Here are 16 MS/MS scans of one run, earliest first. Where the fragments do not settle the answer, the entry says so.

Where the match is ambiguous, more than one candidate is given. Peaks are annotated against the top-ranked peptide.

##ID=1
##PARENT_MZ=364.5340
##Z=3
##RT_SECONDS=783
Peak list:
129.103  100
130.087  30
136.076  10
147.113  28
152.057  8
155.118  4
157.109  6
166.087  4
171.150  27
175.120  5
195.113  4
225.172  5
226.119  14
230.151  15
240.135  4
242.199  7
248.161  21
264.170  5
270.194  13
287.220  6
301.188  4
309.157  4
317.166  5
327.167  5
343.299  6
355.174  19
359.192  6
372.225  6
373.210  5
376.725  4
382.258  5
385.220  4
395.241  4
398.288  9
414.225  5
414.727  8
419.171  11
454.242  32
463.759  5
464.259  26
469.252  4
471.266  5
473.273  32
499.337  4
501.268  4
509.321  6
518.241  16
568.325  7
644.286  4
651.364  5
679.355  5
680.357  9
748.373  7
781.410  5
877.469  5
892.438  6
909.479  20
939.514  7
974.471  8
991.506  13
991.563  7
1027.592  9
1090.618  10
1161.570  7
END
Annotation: y1+ at 147.113 | b2+ at 270.194 | b3+ at 398.288 | b4++ at 264.170 | y1-H2O+ at 129.103 | y1-NH3+ at 130.087 | y2-CH4SO+ at 230.151 | y3-CH4SO+ at 301.188 | y4-CH4SO+ at 372.225 | y5-CH4SO+ at 501.268 | b4-H2O+ at 509.321 | b7-NH3+ at 781.410 | a2+ at 242.199
Candidate: RLKEEAAM(ox)K [0.90]
Error: -0.3 ppm
Taxon: Homo sapiens

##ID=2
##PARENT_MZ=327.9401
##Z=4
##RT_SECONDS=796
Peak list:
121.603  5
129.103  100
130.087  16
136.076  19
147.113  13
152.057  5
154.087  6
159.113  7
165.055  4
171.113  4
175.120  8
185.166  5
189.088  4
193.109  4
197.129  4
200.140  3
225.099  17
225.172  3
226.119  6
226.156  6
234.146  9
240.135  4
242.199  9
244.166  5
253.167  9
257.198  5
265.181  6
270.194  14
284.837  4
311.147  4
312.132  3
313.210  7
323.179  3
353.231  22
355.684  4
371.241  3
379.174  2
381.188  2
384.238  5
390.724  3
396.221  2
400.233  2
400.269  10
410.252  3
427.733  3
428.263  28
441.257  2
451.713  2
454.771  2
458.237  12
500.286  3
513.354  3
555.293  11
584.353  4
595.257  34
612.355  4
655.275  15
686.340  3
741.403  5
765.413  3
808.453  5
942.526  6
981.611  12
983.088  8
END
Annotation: y1+ at 147.113 | y2+ at 234.146 | y6++ at 390.724 | y7++ at 454.771 | y1-H2O+ at 129.103 | y1-NH3+ at 130.087 | immonium Y at 136.076
Candidate: KTGNKIRYNSK [0.90]
Error: +0.2 ppm

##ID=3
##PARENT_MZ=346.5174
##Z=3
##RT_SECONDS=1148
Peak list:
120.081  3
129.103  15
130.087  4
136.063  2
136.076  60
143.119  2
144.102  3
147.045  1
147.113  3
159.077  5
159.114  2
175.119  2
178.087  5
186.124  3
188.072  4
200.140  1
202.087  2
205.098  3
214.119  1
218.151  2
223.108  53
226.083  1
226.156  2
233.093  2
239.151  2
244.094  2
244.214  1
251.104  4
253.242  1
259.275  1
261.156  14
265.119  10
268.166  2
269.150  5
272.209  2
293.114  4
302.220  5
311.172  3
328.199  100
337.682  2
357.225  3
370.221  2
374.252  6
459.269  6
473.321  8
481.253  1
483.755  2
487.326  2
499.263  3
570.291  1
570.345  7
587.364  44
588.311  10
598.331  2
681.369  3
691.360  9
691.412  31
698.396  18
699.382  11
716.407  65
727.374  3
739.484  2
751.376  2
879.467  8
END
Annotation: y1+ at 147.113 | y2+ at 218.151 | y3+ at 374.252 | y4+ at 473.321 | y5+ at 587.364 | y6+ at 716.407 | y7+ at 879.467 | y8++ at 483.755 | b2+ at 159.077 | y1-H2O+ at 129.103 | y1-NH3+ at 130.087 | y2-H2O+ at 200.140 | y3-NH3+ at 357.225 | y6-H2O+ at 698.396 | y6-NH3+ at 699.382 | int(NV-CO) at 186.124 | int(NV) at 214.119 | int(SY-CO) at 223.108 | int(EN-H2O) at 226.083 | int(SY-H2O) at 233.093 | int(EN) at 244.094 | int(SY) at 251.104 | int(YE-CO) at 265.119 | int(YE) at 293.114 | int(NVR) at 370.221 | int(ENVR) at 499.263 | immonium Y at 136.076
Candidate: ASYENVRAK [0.99]
Error: +0.2 ppm
Taxon: Homo sapiens

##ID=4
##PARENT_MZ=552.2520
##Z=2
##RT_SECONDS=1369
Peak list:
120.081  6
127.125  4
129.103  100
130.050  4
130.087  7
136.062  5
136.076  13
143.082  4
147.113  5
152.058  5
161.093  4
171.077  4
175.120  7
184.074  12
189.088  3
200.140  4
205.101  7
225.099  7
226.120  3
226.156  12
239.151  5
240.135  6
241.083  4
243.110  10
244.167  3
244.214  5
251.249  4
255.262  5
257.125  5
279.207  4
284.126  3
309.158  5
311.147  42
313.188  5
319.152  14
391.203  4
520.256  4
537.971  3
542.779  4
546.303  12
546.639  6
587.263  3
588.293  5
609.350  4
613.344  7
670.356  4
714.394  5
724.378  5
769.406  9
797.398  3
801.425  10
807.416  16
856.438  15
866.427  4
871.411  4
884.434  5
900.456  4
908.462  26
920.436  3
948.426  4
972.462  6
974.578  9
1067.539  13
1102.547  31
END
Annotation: y2+ at 243.110 | y5+ at 609.350 | y6+ at 724.378 | y7+ at 871.411 | y8+ at 972.462 | b8+ at 948.426 | y2-H2O+ at 225.099 | y7-CH4SO+ at 807.416 | y8-CH4SO+ at 908.462 | b5-CH4SO+ at 587.263 | b7-CH4SO+ at 797.398 | b8-CH4SO+ at 884.434 | a2+ at 205.101 | a8+ at 920.436 | prec-CH4SO++ at 520.256
Candidate: MTM(ox)DRPLSH [0.90]
Error: -0.5 ppm
Taxon: Homo sapiens

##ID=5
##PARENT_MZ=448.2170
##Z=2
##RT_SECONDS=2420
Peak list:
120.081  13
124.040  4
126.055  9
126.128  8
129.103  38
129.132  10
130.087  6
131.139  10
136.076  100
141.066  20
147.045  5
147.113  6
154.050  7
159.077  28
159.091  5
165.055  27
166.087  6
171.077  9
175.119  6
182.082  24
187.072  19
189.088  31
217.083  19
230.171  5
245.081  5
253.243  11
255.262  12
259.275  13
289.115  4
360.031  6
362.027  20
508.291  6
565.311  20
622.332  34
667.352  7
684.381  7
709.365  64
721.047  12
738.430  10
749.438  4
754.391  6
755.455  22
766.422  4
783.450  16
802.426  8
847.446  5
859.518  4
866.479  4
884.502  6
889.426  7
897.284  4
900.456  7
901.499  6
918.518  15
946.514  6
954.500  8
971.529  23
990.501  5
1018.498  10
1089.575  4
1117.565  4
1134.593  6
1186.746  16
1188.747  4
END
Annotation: y1+ at 166.087 | y4+ at 508.291 | y5+ at 565.311 | y6+ at 622.332 | y7+ at 709.365 | b2+ at 187.072 | a2+ at 159.077 | int(SGGS) at 289.115 | immonium F at 120.081
Candidate: GESGGSRVF [0.99]
Error: -0.1 ppm
Taxon: Homo sapiens

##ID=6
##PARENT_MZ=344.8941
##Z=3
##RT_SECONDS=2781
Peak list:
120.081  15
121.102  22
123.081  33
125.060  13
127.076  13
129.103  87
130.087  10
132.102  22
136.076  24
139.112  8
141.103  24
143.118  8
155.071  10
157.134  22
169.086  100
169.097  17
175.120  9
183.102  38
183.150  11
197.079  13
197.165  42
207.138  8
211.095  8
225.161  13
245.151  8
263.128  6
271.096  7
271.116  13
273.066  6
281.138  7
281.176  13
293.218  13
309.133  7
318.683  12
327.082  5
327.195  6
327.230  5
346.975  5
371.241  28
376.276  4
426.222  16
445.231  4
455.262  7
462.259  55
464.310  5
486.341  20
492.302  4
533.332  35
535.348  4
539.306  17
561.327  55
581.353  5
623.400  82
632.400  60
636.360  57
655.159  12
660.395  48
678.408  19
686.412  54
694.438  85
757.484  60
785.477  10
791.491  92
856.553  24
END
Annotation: y1+ at 132.102 | y4+ at 486.341 | y5+ at 623.400 | y6+ at 694.438 | y7+ at 791.491 | b2-NH3+ at 225.161 | b6-NH3+ at 686.412 | b7-NH3+ at 785.477 | int(PAHR) at 462.259 | int(HRVV) at 492.302 | int(PAHRV) at 561.327 | int(PAHRVV) at 660.395
Candidate: KIPAHRVVL [0.99]
Error: +0.1 ppm
Taxon: Homo sapiens

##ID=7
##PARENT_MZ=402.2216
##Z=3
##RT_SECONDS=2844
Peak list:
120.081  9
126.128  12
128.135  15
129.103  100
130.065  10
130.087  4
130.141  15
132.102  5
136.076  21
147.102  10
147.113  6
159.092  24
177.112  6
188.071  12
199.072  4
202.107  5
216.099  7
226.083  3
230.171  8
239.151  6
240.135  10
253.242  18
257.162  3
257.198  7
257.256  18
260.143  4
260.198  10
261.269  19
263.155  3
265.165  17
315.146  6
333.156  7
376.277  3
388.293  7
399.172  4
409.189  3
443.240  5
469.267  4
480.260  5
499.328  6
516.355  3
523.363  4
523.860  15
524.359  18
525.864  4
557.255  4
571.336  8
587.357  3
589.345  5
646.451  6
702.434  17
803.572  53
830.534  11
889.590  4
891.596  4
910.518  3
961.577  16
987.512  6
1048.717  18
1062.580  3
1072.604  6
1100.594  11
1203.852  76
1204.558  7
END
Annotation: y1+ at 132.102 | y2+ at 260.198 | y3+ at 388.293 | y4+ at 516.355 | y5+ at 702.434 | y6+ at 830.534 | y7+ at 961.577 | b6++ at 409.189 | y4-NH3+ at 499.328 | y8-H2O+ at 1072.604 | b2-H2O+ at 226.083 | a2+ at 216.099 | immonium W at 159.092
Candidate: NEMKWQKKI [0.99]
Error: -0.4 ppm
Taxon: Homo sapiens

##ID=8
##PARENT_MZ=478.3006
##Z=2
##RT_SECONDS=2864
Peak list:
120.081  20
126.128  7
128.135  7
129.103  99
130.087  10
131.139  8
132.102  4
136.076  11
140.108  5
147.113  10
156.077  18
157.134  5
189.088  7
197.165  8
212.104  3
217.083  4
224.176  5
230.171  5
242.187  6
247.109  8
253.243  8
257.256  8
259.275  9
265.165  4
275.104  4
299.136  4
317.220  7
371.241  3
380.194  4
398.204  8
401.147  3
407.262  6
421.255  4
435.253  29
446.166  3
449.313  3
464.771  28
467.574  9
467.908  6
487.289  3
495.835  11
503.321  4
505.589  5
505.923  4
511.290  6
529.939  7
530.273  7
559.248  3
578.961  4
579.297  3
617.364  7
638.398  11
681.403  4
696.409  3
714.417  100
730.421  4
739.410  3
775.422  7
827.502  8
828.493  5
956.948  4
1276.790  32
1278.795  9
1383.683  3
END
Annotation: y1+ at 147.113 | y3+ at 317.220 | y5+ at 503.321 | y6+ at 617.364 | y7+ at 714.417 | y8+ at 827.502 | b2+ at 242.187 | y1-H2O+ at 129.103 | y1-NH3+ at 130.087 | y7-H2O+ at 696.409 | b2-H2O+ at 224.176 | int(PNS) at 299.136 | int(PNSV) at 398.204 | int(PNSVL) at 511.290
Candidate: KLPNSVLGK [0.99]
Error: +0.5 ppm

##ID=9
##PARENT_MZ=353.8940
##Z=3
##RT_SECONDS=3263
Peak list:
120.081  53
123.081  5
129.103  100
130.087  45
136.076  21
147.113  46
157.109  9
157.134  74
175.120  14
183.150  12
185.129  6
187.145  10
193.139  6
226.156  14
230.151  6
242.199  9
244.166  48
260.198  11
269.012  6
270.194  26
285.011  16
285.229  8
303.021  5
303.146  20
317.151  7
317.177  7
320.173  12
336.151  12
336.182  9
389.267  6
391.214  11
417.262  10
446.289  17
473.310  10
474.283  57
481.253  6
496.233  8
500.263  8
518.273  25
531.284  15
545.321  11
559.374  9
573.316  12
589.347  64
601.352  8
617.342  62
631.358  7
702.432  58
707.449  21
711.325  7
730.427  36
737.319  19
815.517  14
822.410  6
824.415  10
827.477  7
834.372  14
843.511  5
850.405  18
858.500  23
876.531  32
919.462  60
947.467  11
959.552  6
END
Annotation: y1+ at 147.113 | y2+ at 244.166 | y4+ at 473.310 | b2+ at 270.194 | b3+ at 417.262 | b4+ at 474.283 | y1-H2O+ at 129.103 | y1-NH3+ at 130.087 | y2-H2O+ at 226.156 | a2+ at 242.199 | a3+ at 389.267 | a4+ at 446.289 | immonium F at 120.081
Candidate: RLFGLTKPK [0.99]
Error: +0.1 ppm
Taxon: Homo sapiens

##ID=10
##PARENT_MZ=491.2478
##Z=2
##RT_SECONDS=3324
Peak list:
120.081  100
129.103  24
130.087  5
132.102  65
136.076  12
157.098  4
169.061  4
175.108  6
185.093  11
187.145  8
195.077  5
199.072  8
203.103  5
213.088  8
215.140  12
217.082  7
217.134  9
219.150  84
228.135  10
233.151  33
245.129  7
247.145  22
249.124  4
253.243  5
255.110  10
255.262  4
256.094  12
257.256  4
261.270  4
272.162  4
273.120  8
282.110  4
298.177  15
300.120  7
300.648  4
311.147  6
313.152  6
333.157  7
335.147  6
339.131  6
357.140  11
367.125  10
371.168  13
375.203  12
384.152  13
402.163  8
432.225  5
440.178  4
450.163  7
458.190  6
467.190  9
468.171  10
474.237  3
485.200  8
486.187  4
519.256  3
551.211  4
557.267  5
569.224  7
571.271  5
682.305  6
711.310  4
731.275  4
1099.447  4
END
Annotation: y1+ at 132.102 | y2+ at 233.151 | b2+ at 247.145 | b3+ at 375.203 | b4+ at 432.225 | b5+ at 519.256 | y2-H2O+ at 215.140 | a2+ at 219.150 | int(TT-CO) at 175.108 | int(TT-H2O) at 185.093 | int(SE-H2O) at 199.072 | int(TT) at 203.103 | int(SE) at 217.082 | int(VQ) at 228.135 | int(QGS-H2O) at 255.110 | int(QGS) at 273.120 | int(QGSE) at 402.163 | immonium F at 120.081
Candidate: FVQGSETTL [0.99]
Error: -0.4 ppm
Taxon: Homo sapiens

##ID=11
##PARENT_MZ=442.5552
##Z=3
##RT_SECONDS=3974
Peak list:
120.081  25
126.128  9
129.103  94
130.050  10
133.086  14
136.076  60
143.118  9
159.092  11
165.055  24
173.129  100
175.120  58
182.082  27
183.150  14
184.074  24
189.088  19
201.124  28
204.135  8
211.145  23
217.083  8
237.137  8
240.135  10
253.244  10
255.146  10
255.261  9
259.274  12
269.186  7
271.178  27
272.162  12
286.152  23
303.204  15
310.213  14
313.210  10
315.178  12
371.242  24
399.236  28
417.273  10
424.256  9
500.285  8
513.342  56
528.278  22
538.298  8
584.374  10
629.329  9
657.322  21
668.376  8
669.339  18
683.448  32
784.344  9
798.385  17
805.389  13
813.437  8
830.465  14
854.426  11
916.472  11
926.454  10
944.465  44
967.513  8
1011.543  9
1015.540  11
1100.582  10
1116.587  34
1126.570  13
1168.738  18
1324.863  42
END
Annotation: y1+ at 182.082 | y4+ at 538.298 | y5+ at 669.339 | y6+ at 798.385 | b2+ at 286.152 | b3+ at 399.236 | b4+ at 528.278 | b5+ at 657.322 | b7+ at 944.465 | b7-H2O+ at 926.454 | b9-H2O+ at 1126.570 | a3+ at 371.242 | a4+ at 500.285 | a5+ at 629.329 | a7+ at 916.472 | immonium Y at 136.076
Candidate: RELEEMRVTY [0.99]
Error: -0.6 ppm
Taxon: Homo sapiens

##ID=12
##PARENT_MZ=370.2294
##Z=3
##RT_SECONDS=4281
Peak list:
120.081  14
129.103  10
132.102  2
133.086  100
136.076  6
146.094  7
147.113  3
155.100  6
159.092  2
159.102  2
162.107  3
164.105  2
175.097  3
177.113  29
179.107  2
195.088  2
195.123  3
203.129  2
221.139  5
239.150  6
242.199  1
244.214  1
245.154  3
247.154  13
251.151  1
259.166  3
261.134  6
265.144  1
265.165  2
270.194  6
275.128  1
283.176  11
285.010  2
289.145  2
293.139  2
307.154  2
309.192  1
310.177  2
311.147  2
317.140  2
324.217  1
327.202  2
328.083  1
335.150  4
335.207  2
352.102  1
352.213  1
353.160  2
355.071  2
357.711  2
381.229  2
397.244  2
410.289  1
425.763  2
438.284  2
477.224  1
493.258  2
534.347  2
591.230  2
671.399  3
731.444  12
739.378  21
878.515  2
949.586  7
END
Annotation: y1+ at 132.102 | y4+ at 534.347 | y5+ at 671.399 | b2+ at 270.194 | b4+ at 438.284 | b6+ at 731.444 | b7+ at 878.515 | b6-NH3++ at 357.711 | a2+ at 242.199 | a4+ at 410.289 | immonium F at 120.081
Candidate: RIPAHRFVL [0.90]
Error: -0.1 ppm

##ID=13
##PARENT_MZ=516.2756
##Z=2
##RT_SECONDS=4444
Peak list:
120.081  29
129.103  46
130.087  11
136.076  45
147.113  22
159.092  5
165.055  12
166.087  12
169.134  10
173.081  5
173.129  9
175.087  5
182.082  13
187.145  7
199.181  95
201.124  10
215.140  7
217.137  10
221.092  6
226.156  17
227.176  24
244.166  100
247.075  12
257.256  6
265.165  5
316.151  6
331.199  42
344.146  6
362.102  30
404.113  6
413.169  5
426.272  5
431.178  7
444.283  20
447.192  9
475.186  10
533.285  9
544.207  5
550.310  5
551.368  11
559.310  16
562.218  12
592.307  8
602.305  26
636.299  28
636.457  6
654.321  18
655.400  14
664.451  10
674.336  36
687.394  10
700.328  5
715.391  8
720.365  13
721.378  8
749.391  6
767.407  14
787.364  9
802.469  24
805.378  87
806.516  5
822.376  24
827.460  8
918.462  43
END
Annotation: y1+ at 147.113 | y2+ at 244.166 | y3+ at 331.199 | y4+ at 444.283 | y5+ at 559.310 | y6+ at 674.336 | y7+ at 805.378 | y8+ at 918.462 | b2+ at 227.176 | y1-H2O+ at 129.103 | y1-NH3+ at 130.087 | y2-H2O+ at 226.156 | y4-H2O+ at 426.272 | y7-H2O+ at 787.364 | a2+ at 199.181 | int(LS-CO) at 173.129 | int(LS) at 201.124 | int(MD) at 247.075 | int(DLS) at 316.151 | int(DDL) at 344.146 | int(MDD) at 362.102 | int(DDLS) at 431.178 | int(LMDD) at 475.186
Candidate: ILMDDLSPK [0.99]
Error: -0.2 ppm
Taxon: Homo sapiens

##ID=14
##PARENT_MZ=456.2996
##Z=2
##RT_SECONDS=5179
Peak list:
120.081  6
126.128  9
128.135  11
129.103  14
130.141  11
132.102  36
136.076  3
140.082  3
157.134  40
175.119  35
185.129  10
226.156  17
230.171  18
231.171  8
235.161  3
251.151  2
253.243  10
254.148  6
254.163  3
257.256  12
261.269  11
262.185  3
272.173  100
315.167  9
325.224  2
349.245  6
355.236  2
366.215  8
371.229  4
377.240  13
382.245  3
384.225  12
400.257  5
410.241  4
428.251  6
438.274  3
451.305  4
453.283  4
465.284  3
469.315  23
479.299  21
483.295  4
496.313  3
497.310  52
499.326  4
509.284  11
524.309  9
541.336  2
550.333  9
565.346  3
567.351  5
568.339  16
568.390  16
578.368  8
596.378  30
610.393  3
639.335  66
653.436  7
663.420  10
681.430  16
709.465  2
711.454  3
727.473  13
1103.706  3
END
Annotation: y1+ at 132.102 | y2+ at 231.171 | y7+ at 727.473 | b2+ at 185.129 | b7+ at 681.430 | y7-H2O+ at 709.465 | y7-H2O++ at 355.236 | b6-H2O+ at 550.333 | b7-H2O+ at 663.420 | a2+ at 157.134 | a7+ at 653.436 | int(GTIV) at 371.229 | int(PKGT) at 384.225 | int(KGTI) at 400.257 | int(PKGTI) at 497.310 | int(PKGTIV) at 596.378
Candidate: ALPKGTIVL [0.80]; alternatively AIVGNILVI [0.15]; alternatively LAAQILAVL [0.05]

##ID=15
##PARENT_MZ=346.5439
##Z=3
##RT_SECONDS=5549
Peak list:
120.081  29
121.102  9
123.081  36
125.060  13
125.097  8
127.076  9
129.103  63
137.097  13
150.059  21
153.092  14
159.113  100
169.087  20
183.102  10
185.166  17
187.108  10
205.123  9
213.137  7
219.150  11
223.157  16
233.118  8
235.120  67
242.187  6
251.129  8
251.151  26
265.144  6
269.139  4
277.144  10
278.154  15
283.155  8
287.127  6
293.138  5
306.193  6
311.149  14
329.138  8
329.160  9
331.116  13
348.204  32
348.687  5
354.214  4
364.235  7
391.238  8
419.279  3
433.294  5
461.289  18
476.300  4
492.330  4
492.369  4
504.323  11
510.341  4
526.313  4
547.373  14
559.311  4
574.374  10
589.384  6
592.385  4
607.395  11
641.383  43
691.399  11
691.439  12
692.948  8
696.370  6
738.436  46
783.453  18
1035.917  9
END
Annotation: y1+ at 150.059 | y2+ at 278.154 | y3+ at 391.238 | y4+ at 504.323 | y5+ at 641.383 | y6+ at 738.436 | b2+ at 187.108 | a2+ at 159.113 | int(IPH) at 348.204 | int(HIL) at 364.235 | int(IPHI) at 461.289 | int(HILK) at 492.330 | int(PHILK) at 589.384
Candidate: SVIPHILKM [0.99]
Error: -0.4 ppm
Taxon: Homo sapiens

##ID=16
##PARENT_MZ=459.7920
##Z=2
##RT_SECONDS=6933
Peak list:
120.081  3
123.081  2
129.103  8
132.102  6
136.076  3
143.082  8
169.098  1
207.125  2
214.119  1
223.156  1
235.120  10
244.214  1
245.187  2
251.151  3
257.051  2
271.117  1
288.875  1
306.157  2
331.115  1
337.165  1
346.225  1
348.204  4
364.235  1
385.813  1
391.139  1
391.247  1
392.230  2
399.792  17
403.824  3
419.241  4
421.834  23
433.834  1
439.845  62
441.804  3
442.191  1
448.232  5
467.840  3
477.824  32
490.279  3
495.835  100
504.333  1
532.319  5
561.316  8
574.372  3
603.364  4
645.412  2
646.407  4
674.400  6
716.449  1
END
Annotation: y1+ at 132.102 | y2+ at 245.187 | b2+ at 143.082 | b3+ at 214.119 | b5+ at 448.232 | b6+ at 561.316 | b7+ at 674.400 | a7+ at 646.407
Candidate: AAAPHLLLL [0.90]
Error: -0.4 ppm
Taxon: Homo sapiens

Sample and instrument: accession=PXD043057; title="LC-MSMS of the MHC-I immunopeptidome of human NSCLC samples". The sample was sourced from Homo sapiens. Recorded for this sample: material: lung tumor tissue; clinical group: non-small cell lung carcinoma; extract: MHC class I immunoprecipitation (W6/32), eluted peptides. Note that the peptides were measured with no protease digestion. Measured on orbitrap.